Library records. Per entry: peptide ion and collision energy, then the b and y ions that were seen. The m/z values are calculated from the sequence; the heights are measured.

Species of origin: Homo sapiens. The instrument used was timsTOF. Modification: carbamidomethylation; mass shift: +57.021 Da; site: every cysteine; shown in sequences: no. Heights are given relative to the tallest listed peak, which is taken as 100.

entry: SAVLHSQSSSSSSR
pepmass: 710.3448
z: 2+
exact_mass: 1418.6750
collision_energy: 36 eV
moz: [1245.571,1162.545,1049.461,984.474,912.402,825.370,810.410,697.311,610.279,595.320,508.288,436.215,371.229]
rel_int: [61,76,36,45,70,50,30,87,66,25,100,67,70]
label: ["b13","y11","y10","b10","y9","y8","b8","y7","y6","b6","b5","y4","b4"]

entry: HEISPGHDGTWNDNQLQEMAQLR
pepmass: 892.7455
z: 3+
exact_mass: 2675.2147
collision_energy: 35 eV
moz: [1645.775,1270.085,1205.564,1130.987,1105.506,1031.454,988.524,965.427,902.426,901.398,875.440,844.856,747.382,621.299,618.339,380.193]
rel_int: [26,81,74,55,100,18,36,27,70,78,20,63,76,56,71,52]
label: ["y13","y22²⁺","y21²⁺","b20²⁺","y19²⁺","b10","y8","b17²⁺","y15²⁺","b16²⁺","y7","b15²⁺","y6","b6","y5","b3"]

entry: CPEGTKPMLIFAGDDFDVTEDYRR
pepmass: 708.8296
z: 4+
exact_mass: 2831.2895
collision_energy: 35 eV
moz: [1274.627,1200.564,1127.559,1014.475,966.460,938.469,909.918,890.408,853.376,779.842,759.360,744.323,738.353,715.813,673.297,658.299,609.310,600.786,564.283,507.741,494.283,469.738,451.199,444.155,387.133,385.679]
rel_int: [39,7,43,20,36,54,100,59,78,68,31,78,25,51,7,73,68,66,44,80,7,47,95,49,51,96]
label: ["b11","y9","b10","b9","y16²⁺","y7","y15²⁺","b16²⁺","y14²⁺","y13²⁺","b14²⁺","y12²⁺","y5","y11²⁺","b6","y10²⁺","y4","y9²⁺","b10²⁺","b9²⁺","y3","y7²⁺","b8²⁺","b4","b3","b7²⁺"]

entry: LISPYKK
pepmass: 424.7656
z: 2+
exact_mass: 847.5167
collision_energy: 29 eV
moz: [735.440,622.356,535.324,438.271,314.207,275.208]
rel_int: [22,100,67,34,52,32]
label: ["y6","y5","y4","y3","b3","y2"]

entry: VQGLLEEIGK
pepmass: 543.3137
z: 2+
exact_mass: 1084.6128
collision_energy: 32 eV
moz: [858.493,688.388,640.366,575.304,446.261,204.134]
rel_int: [60,72,100,66,40,70]
label: ["y8","y6","b6","y5","y4","y2"]